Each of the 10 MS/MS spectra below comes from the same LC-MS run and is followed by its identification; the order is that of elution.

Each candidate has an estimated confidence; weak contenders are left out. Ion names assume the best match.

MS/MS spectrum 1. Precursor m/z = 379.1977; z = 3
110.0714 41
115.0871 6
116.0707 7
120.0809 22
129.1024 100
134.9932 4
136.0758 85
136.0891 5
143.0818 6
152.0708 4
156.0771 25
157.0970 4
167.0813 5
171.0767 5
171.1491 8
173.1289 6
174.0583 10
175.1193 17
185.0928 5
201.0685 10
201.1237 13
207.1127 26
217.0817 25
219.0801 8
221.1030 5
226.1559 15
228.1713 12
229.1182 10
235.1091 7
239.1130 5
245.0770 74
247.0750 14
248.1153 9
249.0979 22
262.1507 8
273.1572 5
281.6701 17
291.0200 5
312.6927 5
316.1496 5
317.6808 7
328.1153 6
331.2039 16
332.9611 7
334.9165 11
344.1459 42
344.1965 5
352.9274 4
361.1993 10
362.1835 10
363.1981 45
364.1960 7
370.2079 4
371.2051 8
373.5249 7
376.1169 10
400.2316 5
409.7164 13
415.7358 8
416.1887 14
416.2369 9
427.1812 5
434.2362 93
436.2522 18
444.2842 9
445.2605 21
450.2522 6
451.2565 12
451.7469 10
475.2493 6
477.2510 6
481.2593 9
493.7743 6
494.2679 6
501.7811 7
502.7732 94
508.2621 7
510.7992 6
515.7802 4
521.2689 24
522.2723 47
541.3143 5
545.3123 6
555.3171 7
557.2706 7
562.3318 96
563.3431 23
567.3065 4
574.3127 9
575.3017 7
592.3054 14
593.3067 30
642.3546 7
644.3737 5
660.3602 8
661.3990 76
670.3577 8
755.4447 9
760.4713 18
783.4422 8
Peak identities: 175.1193 (y1 +R) | 262.1507 (y2 +S) | 363.1981 (y3 +T) | 434.2362 (y4 +A) | 562.3318 (y5 +K) | 281.6701 (y5^2+) | 661.3990 (y6 +V) | 331.2039 (y6^2+) | 760.4713 (y7 +V) | 445.2605 (y8^2+ +E) | 502.7732 (y9^2+ +D) | 247.0750 (b2 +MD) | 376.1169 (b3 +E) | 545.3123 (y5-NH3) | 273.1572 (y5-NH3^2+) | 644.3737 (y6-NH3) | 436.2522 (y8-H2O^2+) | 493.7743 (y9-H2O^2+) | 219.0801 (a2) | 373.5249 (parent-NH3^3+) | 344.1459 (internal-DEV)
Peptide call: MDEVVKATSR [almost certain, 99%]
Chemical formula: C46H82N14O17S
Stretches of unproven order: none

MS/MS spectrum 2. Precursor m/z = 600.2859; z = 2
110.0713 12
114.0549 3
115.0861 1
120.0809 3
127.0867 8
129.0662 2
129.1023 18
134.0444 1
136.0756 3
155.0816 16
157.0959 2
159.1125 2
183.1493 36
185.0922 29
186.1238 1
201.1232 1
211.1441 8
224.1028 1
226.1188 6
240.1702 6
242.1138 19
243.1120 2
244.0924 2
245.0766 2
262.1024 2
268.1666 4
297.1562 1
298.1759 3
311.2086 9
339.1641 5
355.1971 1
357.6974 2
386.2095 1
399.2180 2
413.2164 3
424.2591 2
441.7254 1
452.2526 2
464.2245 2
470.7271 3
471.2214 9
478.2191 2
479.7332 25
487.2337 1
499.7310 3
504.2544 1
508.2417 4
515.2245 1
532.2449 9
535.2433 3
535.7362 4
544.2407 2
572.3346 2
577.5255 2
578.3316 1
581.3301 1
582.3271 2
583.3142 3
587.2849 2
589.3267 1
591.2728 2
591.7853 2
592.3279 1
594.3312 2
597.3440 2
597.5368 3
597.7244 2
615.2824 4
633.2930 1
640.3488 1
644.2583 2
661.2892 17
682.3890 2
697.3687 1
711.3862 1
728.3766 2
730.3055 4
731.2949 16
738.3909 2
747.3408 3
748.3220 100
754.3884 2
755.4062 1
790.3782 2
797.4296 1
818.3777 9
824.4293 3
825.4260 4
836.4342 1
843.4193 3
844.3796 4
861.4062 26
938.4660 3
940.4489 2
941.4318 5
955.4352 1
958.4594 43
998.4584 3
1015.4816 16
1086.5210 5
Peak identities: 134.0444 (y1 +D) | 262.1024 (y2 +Q) | 532.2449 (y4 +RN) | 661.2892 (y5 +E) | 748.3220 (y6 +S) | 861.4062 (y7 +I) | 958.4594 (y8 +P) | 479.7332 (y8^2+) | 1015.4816 (y9 +G) | 508.2417 (y9^2+) | 1086.5210 (y10 +A) | 114.0549 (b1 +(ac)-A) | 185.0922 (b2 +A) | 242.1138 (b3 +G) | 339.1641 (b4 +P) | 452.2526 (b5 +I) | 824.4293 (b8 +SER) | 938.4660 (b9 +N) | 244.0924 (y2-H2O) | 245.0766 (y2-NH3) | 515.2245 (y4-NH3) | 644.2583 (y5-NH3) | 730.3055 (y6-H2O) | 731.2949 (y6-NH3) | 844.3796 (y7-NH3) | 940.4489 (y8-H2O) | 941.4318 (y8-NH3) | 470.7271 (y8-H2O^2+) | 471.2214 (y8-NH3^2+) | 998.4584 (y9-NH3) | 499.7310 (y9-NH3^2+) | 535.2433 (y10-NH3^2+) | 224.1028 (b3-H2O) | 157.0959 (a2) | 591.2728 (parent-H2O^2+) | 127.0867 (internal-GP-CO) | 129.0662 (internal-AG) | 155.0816 (internal-GP) | 183.1493 (internal-PI-CO) | 201.1232 (internal-IS) | 211.1441 (internal-PI) | 226.1188 (internal-AGP) | 268.1666 (internal-GPI) | 298.1759 (internal-PIS) | 355.1971 (internal-GPIS)
Peptide call: (ac)-AAGPISERNQD [almost certain, 99%]
Chemical formula: C48H78N16O20
Stretches of unproven order: none

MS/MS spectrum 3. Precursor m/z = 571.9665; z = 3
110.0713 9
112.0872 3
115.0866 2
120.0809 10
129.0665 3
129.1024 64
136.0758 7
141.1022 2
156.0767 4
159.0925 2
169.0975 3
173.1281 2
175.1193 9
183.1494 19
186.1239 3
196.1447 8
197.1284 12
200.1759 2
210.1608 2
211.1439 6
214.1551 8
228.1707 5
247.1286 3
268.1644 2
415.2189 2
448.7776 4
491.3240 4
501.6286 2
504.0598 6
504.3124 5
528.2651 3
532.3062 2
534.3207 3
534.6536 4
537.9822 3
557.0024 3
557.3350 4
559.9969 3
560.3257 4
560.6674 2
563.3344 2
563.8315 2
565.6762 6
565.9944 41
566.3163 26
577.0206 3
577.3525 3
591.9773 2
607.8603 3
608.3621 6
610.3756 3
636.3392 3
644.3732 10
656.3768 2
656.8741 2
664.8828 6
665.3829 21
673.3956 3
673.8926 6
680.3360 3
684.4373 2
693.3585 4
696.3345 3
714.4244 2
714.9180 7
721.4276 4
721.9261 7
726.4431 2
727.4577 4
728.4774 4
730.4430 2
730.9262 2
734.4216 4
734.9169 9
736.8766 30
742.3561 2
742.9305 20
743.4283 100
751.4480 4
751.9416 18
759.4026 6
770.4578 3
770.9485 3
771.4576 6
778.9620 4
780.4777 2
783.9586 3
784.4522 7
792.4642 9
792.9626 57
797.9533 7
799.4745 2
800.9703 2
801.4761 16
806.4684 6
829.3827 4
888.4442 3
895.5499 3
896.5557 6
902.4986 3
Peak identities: 644.3732 (y6) | 759.4026 (y7 +D) | 888.4442 (y8 +E) | 636.3392 (y11^2+ +NRL) | 693.3585 (y12^2+ +N) | 736.8766 (y13^2+ +S) | 214.1551 (a2) | 112.0872 (Imm-R-NH3)
Peptide call: QISNNRLEDAGVREL [highly likely, 90%]
Chemical formula: C70H120N24O26
Stretches of unproven order: Q1-I2, N5-L7, A10-L15

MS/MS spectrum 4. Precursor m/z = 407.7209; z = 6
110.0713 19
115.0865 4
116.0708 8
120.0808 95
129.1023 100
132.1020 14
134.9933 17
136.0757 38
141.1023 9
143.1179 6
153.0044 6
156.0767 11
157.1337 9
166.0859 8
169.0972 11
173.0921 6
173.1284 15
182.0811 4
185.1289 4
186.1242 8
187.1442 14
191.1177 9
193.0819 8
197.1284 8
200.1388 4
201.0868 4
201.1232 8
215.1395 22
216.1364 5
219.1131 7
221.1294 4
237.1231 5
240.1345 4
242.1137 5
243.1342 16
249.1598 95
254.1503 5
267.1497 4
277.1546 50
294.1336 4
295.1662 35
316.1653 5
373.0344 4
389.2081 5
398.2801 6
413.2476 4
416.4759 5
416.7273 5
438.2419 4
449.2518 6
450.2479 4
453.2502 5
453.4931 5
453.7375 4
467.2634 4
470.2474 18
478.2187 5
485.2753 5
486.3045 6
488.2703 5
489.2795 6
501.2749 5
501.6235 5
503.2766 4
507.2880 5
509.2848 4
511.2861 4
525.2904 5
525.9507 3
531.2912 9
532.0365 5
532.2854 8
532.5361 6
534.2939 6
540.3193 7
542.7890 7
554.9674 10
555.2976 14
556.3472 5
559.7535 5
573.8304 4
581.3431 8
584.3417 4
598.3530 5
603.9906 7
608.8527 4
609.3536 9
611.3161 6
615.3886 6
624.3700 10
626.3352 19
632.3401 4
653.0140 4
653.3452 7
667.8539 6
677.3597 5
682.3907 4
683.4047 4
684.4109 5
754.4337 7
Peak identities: 156.0767 (y1 +H) | 470.2474 (y4 +GTR) | 626.3352 (y6 +GV) | 754.4337 (y7 +K) | 542.7890 (y10^2+ +QAM) | 611.3161 (y11^2+ +H) | 667.8539 (y12^2+ +L) | 488.2703 (y13^3+ +K) | 531.2912 (y14^3+ +E) | 554.9674 (y15^3+ +A) | 603.9906 (y16^3+ +F) | 653.0140 (y17^3+ +F) | 485.2753 (b5) | 632.3401 (b6 +F) | 453.2502 (b12^3+) | 467.2634 (b5-H2O) | 316.1653 (internal-PAF) | 450.2479 (internal-LHQA) | 110.0713 (Imm-H) | 120.0808 (Imm-F) | 555.2976 (y15^3+ isotope) | 653.3452 (y17^3+ isotope)
Peptide call: TSKPAFFAEKLHQAMKGVGTRH [almost certain, 99%]
Chemical formula: C109H173N33O29S
Stretches of unproven order: T1-A5, Q13-M15, G17-V18, G19-R21

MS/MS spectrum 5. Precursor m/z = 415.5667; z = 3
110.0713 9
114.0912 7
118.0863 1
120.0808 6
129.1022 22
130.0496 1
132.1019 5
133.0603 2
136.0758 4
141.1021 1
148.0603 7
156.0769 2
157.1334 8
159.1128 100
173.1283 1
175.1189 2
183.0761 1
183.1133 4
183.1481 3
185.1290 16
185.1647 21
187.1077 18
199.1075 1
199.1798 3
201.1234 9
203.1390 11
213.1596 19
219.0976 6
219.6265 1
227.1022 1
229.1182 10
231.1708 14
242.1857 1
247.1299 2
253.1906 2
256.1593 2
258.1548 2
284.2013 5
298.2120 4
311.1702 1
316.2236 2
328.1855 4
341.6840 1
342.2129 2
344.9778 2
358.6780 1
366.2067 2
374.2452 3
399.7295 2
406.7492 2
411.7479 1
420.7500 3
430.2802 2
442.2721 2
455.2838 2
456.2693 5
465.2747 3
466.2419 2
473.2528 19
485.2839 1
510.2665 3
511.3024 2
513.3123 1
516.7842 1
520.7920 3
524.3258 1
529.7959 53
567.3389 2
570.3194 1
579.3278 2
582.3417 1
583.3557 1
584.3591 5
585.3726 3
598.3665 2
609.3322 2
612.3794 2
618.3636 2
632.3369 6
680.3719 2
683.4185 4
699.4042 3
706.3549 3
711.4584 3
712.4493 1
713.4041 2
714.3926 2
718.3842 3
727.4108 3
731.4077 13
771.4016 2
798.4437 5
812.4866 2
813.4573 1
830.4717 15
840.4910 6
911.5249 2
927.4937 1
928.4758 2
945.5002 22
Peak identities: 148.0603 (y1 +E) | 219.0976 (y2 +A) | 632.3369 (y5 +RKE) | 731.4077 (y6 +V) | 366.2067 (y6^2+) | 830.4717 (y7 +V) | 945.5002 (y8 +D) | 473.2528 (y8^2+) | 529.7959 (y9^2+ +L) | 579.3278 (y10^2+ +V) | 187.1077 (b2 +SV) | 130.0496 (y1-H2O) | 927.4937 (y8-H2O) | 928.4758 (y8-NH3) | 520.7920 (y9-H2O^2+) | 570.3194 (y10-H2O^2+) | 159.1128 (a2) | 185.1647 (internal-VL-CO) | 201.1234 (internal-LD-CO) | 213.1596 (internal-VL) | 229.1182 (internal-LD) | 328.1855 (internal-VLD) | 485.2839 (internal-RKEA) | 513.3123 (internal-VRKE)
Peptide call: SVLDVVRKEAE [almost certain, 99%]
Chemical formula: C53H93N15O19
Stretches of unproven order: R7-E9

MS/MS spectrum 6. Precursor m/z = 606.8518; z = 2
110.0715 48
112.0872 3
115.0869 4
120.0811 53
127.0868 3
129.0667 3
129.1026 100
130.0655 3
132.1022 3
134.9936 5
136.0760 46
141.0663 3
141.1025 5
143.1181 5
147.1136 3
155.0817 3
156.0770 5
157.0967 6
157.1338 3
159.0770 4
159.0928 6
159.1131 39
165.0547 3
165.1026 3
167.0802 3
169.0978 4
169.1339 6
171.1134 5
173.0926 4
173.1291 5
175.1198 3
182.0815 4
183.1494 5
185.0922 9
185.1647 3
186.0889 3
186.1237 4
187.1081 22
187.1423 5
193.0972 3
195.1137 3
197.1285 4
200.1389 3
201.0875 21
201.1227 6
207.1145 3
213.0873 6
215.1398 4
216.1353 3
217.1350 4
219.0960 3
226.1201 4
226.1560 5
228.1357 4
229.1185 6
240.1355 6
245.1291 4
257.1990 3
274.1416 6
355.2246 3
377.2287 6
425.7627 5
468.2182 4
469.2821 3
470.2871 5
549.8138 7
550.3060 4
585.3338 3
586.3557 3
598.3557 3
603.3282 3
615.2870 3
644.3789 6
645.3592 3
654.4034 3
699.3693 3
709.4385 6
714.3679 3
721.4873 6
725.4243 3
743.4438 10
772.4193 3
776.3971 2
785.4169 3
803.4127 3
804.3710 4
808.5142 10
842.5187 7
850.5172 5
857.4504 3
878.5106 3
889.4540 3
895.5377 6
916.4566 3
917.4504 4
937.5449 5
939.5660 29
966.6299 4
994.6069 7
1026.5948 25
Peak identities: 219.0960 (y2 +EA) | 644.3789 (y6) | 743.4438 (y7 +V) | 842.5187 (y8 +V) | 939.5660 (y9 +P) | 470.2871 (y9^2+) | 1026.5948 (y10 +S) | 187.1081 (b2 +SV) | 274.1416 (b3 +S) | 725.4243 (b7) | 895.5377 (b9 +VA) | 994.6069 (b10 +V) | 201.0875 (y2-H2O) | 169.0978 (b2-H2O) | 878.5106 (b9-NH3) | 159.1131 (a2) | 112.0872 (Imm-R-NH3)
Peptide call: SVSPVVRVAVEA [almost certain, 99%]
Chemical formula: C53H93N15O17
Stretches of unproven order: S1-V2, V8-A9, E11-A12

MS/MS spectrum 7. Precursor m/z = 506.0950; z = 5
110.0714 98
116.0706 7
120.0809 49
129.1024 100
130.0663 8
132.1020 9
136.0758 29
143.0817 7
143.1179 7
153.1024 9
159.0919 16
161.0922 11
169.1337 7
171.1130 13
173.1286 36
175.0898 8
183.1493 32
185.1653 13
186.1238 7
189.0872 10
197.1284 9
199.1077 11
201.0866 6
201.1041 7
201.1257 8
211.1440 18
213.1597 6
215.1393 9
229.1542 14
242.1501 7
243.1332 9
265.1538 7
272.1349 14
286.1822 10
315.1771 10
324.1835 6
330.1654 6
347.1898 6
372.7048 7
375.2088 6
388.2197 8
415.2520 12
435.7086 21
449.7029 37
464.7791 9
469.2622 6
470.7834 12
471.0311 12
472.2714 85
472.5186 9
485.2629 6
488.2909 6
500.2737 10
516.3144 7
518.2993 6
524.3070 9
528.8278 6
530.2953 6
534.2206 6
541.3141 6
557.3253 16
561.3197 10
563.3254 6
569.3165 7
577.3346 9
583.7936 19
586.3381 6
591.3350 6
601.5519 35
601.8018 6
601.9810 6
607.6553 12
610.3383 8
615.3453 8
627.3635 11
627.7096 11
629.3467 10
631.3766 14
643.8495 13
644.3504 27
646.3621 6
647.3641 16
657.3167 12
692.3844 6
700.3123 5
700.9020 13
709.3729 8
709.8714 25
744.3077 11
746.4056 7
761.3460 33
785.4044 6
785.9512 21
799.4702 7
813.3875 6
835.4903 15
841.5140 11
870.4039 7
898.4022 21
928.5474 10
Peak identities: 347.1898 (y3 +KEA) | 631.3766 (y6 +GKV) | 841.5140 (y8 +PL) | 928.5474 (y9 +S) | 464.7791 (y9^2+) | 528.8278 (y10^2+ +K) | 700.9020 (y13^2+ +GTW) | 785.9512 (y15^2+ +GL) | 524.3070 (y15^3+) | 835.4903 (y16^2+ +V) | 557.3253 (y16^3+) | 627.3635 (y18^3+ +PI) | 189.0872 (b2 +ST) | 159.0919 (b3^2+ +K) | 388.2197 (b4 +A) | 516.3144 (b5 +K) | 647.3641 (b6 +M) | 324.1835 (b6^2+) | 372.7048 (b7^2+ +P) | 201.0866 (y2-H2O) | 330.1654 (y3-NH3) | 692.3844 (y13-NH3^2+) | 629.3467 (b6-H2O) | 315.1771 (b6-H2O^2+) | 161.0922 (a2)
Peptide call: STKAKMPIVGLGTWKSPLGKVKEA [almost certain, 99%]
Chemical formula: C115H196N30O31S
Stretches of unproven order: S1-T2, G10-L11, G12-W14, P17-L18, G19-V21, K22-A24

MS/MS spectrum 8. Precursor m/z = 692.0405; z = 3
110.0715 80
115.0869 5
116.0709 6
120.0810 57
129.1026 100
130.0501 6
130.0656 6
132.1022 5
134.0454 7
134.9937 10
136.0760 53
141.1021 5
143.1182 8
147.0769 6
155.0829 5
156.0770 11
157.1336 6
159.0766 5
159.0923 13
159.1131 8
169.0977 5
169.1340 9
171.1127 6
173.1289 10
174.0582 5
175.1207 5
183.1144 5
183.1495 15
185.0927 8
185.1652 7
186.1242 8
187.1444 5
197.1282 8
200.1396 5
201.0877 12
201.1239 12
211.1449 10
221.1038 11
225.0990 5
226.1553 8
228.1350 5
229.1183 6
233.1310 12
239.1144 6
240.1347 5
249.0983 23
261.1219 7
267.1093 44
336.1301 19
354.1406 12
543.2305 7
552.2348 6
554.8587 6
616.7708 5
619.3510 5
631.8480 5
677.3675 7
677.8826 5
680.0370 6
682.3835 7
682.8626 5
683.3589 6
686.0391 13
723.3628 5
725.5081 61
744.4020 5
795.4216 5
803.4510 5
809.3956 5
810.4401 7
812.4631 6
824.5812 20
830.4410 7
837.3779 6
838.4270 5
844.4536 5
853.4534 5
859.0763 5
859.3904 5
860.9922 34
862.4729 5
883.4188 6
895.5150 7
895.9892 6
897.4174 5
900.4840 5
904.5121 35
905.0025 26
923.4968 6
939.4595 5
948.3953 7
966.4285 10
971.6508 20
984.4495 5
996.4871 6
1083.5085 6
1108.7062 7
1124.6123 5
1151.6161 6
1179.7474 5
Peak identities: 132.1022 (y1 +L) | 725.5081 (y6) | 824.5812 (y7 +V) | 971.6508 (y8 +F) | 1108.7062 (y9 +H) | 554.8587 (y9^2+) | 1179.7474 (y10 +A) | 812.4631 (y14^2+) | 860.9922 (y15^2+ +P) | 904.5121 (y16^2+ +S) | 267.1093 (b2 +EH) | 354.1406 (b3 +S) | 966.4285 (b9) | 552.2348 (b10^2+ +H) | 200.1396 (y3-NH3^2+) | 803.4510 (y14-H2O^2+) | 895.5150 (y16-H2O^2+) | 895.9892 (y16-NH3^2+) | 249.0983 (b2-H2O) | 336.1301 (b3-H2O) | 948.3953 (b9-H2O) | 543.2305 (b10-H2O^2+) | 616.7708 (b11-H2O^2+) | 239.1144 (a2) | 686.0391 (parent-H2O^3+) | 169.1340 (internal-VP-CO) | 183.1495 (internal-PL-CO) | 185.0927 (internal-SP) | 197.1282 (internal-VP) | 201.0877 (internal-EA) | 201.1239 (internal-DL-CO) | 211.1449 (internal-PL) | 225.0990 (internal-HS) | 229.1183 (internal-DL) | 110.0715 (Imm-H) | 120.0810 (Imm-F)
Peptide call: EHSPSDLEAHFVPLVKRL [almost certain, 99%]
Chemical formula: C94H148N26O27
Stretches of unproven order: E1-H2, S5-E8, P13-R17

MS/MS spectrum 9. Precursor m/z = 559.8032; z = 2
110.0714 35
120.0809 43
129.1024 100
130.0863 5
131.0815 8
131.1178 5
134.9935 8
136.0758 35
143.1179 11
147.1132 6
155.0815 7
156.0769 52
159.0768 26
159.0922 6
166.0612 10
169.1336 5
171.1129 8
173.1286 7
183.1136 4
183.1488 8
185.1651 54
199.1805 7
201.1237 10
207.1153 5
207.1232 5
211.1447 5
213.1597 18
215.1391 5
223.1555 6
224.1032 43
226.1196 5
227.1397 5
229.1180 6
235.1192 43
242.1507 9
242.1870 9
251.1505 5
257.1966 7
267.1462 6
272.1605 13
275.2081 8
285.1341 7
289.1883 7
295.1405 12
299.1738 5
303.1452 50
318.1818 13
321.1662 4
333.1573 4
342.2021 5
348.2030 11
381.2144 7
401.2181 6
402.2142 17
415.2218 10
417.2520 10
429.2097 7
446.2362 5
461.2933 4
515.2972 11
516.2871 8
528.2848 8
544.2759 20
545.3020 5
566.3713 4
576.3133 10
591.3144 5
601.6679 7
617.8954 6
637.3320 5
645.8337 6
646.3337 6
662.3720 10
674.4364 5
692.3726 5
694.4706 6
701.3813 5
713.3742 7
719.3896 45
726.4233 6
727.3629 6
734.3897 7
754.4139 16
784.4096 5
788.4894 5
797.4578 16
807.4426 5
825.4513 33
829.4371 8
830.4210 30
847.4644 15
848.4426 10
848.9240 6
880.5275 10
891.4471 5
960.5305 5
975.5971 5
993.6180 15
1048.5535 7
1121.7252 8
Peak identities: 156.0769 (y1 +H) | 303.1452 (y2 +F) | 402.2142 (y3 +V) | 515.2972 (y4 +L) | 662.3720 (y5 +F) | 719.3896 (y6 +G) | 960.5305 (y8 +LQ) | 159.0768 (b2 +TG) | 272.1605 (b3 +L) | 285.1341 (y2-H2O) | 830.4210 (y7-NH3) | 131.0815 (a2) | 299.1738 (internal-GLQ) | 318.1818 (internal-GFL) | 333.1573 (internal-QGF) | 417.2520 (internal-GFLV) | 110.0714 (Imm-H) | 120.0809 (Imm-F)
Peptide call: TGLQGFLVFH [almost certain, 99%]
Chemical formula: C54H79N13O13
Stretches of unproven order: T1-G2

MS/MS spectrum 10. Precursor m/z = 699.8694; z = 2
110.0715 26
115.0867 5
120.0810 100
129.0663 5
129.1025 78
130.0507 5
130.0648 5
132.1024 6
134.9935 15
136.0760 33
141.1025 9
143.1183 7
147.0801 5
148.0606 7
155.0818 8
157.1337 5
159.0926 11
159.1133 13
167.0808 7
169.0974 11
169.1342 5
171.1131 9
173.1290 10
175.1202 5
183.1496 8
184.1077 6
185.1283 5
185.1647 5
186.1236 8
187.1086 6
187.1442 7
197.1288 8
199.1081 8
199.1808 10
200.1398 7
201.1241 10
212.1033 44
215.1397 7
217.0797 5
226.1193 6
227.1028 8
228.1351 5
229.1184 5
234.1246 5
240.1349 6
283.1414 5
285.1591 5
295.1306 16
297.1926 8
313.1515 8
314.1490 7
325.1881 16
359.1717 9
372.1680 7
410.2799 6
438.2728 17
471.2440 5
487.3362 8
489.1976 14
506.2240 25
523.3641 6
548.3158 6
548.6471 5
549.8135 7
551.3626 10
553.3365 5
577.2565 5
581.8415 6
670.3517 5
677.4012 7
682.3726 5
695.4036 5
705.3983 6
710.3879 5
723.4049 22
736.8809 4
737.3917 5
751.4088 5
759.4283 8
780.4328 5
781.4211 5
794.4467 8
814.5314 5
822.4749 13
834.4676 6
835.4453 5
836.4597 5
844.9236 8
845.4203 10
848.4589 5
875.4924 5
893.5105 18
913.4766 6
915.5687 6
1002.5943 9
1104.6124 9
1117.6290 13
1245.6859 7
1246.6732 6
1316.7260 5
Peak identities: 148.0606 (y1 +E) | 295.1306 (y2 +F) | 506.2240 (y4 +PN) | 577.2565 (y5 +A) | 155.0818 (b2 +PG) | 212.1033 (b3 +G) | 325.1881 (b4 +L) | 438.2728 (b5 +L) | 551.3626 (b6 +L) | 723.4049 (b8 +GD) | 822.4749 (b9 +V) | 893.5105 (b10 +A) | 1104.6124 (b12 +PN) | 130.0507 (y1-H2O) | 489.1976 (y4-NH3) | 705.3983 (b8-H2O) | 875.4924 (b10-H2O) | 184.1077 (a3) | 297.1926 (a4) | 410.2799 (a5) | 523.3641 (a6) | 228.1351 (internal-GGL) | 283.1414 (internal-APN) | 359.1717 (internal-PNF) | 120.0810 (Imm-F)
Peptide call: PGGLLLGDVAPNFE [almost certain, 99%]
Chemical formula: C64H99N15O20
Stretches of unproven order: P1-G2, G7-D8, P11-N12

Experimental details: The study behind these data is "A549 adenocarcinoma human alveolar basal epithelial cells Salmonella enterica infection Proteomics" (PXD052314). Species listed for the study: Escherichia coli and Homo sapiens. Keep in mind that nobody digested this sample with a protease before measuring it. Data were collected with HCD fragmentation on Orbitrap Exploris 480.